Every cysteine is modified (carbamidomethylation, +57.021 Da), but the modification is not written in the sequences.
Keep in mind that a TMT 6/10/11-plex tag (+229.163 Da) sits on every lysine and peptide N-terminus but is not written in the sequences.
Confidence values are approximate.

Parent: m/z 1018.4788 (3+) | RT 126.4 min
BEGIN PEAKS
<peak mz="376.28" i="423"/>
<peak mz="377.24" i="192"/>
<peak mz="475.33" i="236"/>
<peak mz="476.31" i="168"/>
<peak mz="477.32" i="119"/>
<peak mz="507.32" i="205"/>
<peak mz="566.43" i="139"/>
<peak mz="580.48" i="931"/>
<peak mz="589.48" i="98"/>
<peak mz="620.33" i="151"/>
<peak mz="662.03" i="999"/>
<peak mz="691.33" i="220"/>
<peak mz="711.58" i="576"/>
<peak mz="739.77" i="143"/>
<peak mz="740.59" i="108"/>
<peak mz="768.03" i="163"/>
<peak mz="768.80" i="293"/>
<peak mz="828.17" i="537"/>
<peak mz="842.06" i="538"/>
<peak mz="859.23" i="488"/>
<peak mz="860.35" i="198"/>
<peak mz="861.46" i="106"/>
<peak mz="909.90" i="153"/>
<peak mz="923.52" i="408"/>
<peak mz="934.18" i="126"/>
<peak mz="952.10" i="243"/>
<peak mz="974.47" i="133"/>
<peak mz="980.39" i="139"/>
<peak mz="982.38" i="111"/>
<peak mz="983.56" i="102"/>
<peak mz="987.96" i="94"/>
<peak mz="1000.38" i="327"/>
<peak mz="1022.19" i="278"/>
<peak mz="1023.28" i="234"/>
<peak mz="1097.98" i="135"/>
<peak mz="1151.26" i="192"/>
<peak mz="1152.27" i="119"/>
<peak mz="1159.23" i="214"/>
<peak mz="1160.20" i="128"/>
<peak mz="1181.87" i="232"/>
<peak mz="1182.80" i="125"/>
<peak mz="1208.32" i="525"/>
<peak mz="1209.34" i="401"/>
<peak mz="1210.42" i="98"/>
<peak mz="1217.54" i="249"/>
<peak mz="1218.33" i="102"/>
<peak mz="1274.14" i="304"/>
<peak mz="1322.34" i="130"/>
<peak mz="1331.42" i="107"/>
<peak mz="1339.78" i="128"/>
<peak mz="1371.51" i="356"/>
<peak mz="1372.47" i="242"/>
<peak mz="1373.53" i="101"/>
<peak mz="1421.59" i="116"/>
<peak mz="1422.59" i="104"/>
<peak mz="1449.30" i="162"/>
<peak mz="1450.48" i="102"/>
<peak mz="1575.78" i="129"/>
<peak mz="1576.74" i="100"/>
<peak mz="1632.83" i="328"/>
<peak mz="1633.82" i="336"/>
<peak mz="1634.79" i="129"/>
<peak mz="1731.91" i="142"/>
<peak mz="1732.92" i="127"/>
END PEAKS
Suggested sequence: YYSSEYHYVGGFYGGCNEALMK
Confidence: 0.99
Next best: none close
Modifications: only the fixed ones; Precursor error: +0.2 ppm; Explained intensity: 71%; Bonds covered: 16 of 21; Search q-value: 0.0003; Source protein: Dipeptidyl peptidase 1 (CTSC, P53634); Taxon: Homo sapiens; Precursor neutral mass: 3052.415 Da
Explained peaks:
376.28 → y1
507.32 → y2
580.48 → b7^2
620.33 → y3
662.03 → b8^2
691.33 → y4
711.58 → b9^2
739.77 → b10^2
768.80 → b11^2
842.06 → b12^2
859.23 → b5
860.35 → b5+i
923.52 → b13^2
934.18 → y6
952.10 → b14^2
980.39 → b15^2
1022.19 → b6
1097.98 → y17^2
1151.26 → y8
1152.27 → y8+i
1159.23 → b7
1160.20 → b7+i
1181.87 → b18^2
1208.32 → y9
1209.34 → y9+i
1217.54 → b19^2
1274.14 → b20^2
1339.78 → b21^2
1371.51 → y10
1372.47 → y10+i
1421.59 → b9
1422.59 → b9+i
1575.78 → y12
1576.74 → y12+i
1632.83 → y13
1633.82 → y13+i

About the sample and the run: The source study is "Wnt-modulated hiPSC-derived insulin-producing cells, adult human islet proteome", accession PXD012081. The specimen is from Homo sapiens. Conditions of this sample: run type: fraction series; material: hiPSC-derived pancreatic endocrine cells and adult pancreatic islets (mixed in TMT pool); extract: basic pH reversed-phase peptide fraction. The sample was digested using trypsin. Spectra from Orbitrap Fusion, fragmentation method CID. Low-resolution MS/MS; allow 0.5 m/z on fragment masses.